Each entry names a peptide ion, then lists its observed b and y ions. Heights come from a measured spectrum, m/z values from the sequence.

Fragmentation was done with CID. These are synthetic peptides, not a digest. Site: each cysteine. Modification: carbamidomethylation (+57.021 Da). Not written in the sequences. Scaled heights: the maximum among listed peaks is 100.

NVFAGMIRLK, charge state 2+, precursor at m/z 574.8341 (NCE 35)
> 214.119	19% [b2]
> 260.197	3% [y2]
> 359.226	3% [y6++]
> 361.187	38% [b3]
> 394.744	2% [y7++]
> 416.298	12% [y3]
> 432.224	7% [b4]
> 445.239	2% [b8++]
> 468.278	100% [y8++]
> 489.246	2% [b5]
> 501.781	1% [b9++]
> 517.813	8% [y9++]
> 529.382	16% [y4]
> 620.286	4% [b6]
> 660.423	12% [y5]
> 717.444	75% [y6]
> 733.370	2% [b7]
> 788.481	65% [y7]
> 889.471	8% [b8]
> 935.549	84% [y8]
> 1002.555	8% [b9]
> 1034.618	1% [y9]

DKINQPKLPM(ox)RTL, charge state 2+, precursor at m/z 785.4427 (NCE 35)
> 244.129	2% [b2]
> 348.687	1% [b6++]
> 357.213	6% [b3]
> 389.251	3% [y3]
> 469.277	4% [b8++]
> 471.256	4% [b4]
> 486.289	4% [y8++]
> 536.286	2% [y4]
> 550.318	1% [y9++]
> 591.321	2% [b10++]
> 599.315	17% [b5]
> 607.340	11% [y10++]
> 633.339	51% [y5]
> 663.882	19% [y11++]
> 669.372	8% [b11++]
> 696.367	48% [b6]
> 719.895	12% [b12++]
> 727.929	100% [y12++]
> 746.423	18% [y6]
> 824.462	8% [b7]
> 874.518	3% [y7]
> 937.547	30% [b8]
> 971.571	54% [y8]
> 1034.599	1% [b9]
> 1099.629	6% [y9]
> 1181.635	1% [b10]
> 1213.672	9% [y10]
> 1326.756	1% [y11]
> 1337.736	1% [b11]

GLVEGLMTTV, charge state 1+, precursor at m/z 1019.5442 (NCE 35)
> 320.182	1% [y3]
> 399.224	1% [b4]
> 451.222	2% [y4]
> 456.245	1% [b5]
> 564.306	2% [y5]
> 569.329	21% [b6]
> 621.328	8% [y6]
> 700.370	61% [b7]
> 750.370	16% [y7]
> 801.417	69% [b8]
> 849.439	8% [y8]
> 902.465	100% [b9]
> 962.523	1% [y9]